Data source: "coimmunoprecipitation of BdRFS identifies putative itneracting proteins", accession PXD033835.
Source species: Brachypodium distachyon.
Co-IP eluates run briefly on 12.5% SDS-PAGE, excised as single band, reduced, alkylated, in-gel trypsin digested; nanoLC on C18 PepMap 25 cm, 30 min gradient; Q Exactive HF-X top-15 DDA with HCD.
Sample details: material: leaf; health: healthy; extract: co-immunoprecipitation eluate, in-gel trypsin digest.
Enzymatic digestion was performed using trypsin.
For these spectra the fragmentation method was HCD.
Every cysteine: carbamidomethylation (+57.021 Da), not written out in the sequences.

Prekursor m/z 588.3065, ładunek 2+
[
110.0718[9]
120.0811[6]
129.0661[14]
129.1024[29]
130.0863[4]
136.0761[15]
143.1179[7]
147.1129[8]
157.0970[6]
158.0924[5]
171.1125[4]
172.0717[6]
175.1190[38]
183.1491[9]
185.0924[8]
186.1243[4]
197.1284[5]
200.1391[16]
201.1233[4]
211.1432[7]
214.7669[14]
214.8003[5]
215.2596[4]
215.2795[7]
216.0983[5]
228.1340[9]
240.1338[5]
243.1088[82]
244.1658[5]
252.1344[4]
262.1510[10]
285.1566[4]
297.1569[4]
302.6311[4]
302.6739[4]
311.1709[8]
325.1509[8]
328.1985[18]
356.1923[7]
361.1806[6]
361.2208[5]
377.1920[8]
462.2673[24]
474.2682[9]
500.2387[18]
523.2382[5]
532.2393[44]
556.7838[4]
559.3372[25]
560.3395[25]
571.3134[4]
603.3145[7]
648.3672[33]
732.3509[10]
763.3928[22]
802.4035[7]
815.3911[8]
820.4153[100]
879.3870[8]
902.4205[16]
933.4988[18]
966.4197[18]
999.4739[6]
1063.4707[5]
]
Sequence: AGNLGDSVTVSR - 99%
Modified residues: none
Calculated monoisotopic mass: 1174.5942 Da
Precursor error: +3.6 ppm
Cleavages seen: 9 of 11
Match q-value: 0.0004
Neutral mass: 1174.598 Da
Order not fixed by the main ion series: A1-G2, S7-V8
Peak identities: 129.0661 [b2+]; 143.1179 [int. LG-CO]; 158.0924 [y1-NH3+]; 171.1125 [int. LG]; 172.0717 [int. GN]; 175.1190 [y1+]; 200.1391 [int. NL-CO]; 201.1233 [int. VT]; 228.1340 [int. NL]; 243.1088 [b3+]; 262.1510 [y2+]; 285.1566 [int. GNL]; 328.1985 [a4+]; 356.1923 [b4+]; 361.2208 [y3+]; 462.2673 [y4+]; 648.3672 [y6+]; 763.3928 [y7+]; 802.4035 [y8-H2O+]; 815.3911 [b9+]; 820.4153 [y8+]; 933.4988 [y9+]
Probably mixed in: IPSM(ox)EEIADR [z=2] - 211.1432 [b2+]; 361.1806 [y3+]; 474.2682 [y4+]; 732.3509 [y6+]; 879.3870 [y7+]; 966.4197 [y8+]; 1063.4707 [y9+]